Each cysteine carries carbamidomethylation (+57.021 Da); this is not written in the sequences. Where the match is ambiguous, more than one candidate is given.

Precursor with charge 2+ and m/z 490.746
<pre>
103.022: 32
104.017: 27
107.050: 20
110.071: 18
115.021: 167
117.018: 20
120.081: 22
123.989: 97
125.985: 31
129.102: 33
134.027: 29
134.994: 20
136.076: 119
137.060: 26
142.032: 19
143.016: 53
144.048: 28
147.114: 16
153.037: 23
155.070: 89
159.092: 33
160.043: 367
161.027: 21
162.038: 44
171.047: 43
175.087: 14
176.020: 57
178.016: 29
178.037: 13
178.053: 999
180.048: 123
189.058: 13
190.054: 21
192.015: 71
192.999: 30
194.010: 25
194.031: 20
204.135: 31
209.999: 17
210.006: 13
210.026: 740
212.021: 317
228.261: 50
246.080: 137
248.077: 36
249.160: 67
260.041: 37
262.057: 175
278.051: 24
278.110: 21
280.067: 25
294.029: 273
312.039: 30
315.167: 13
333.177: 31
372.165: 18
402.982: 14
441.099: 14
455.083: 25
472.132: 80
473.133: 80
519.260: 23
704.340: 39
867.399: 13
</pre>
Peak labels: 129.10 y1-H2O, 136.08 imm Y, 147.11 y1, 159.09 imm W, 204.14 y2, 249.16 a2, 315.17 y3-H2O, 333.18 y3, 519.26 y4, 704.34 y6, 867.40 y7
Top candidate: LYNAWEGK - good
Molecular formula: C46H65N11O13 | Bonds covered: 6 of 7 | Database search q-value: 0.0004 | Residues whose order the peaks leave open: N3-A4

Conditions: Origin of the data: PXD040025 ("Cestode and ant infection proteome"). Source organism: Temnothorax nylanderi. The protease here was trypsin. Instrument and fragmentation method: Q Exactive HF, HCD.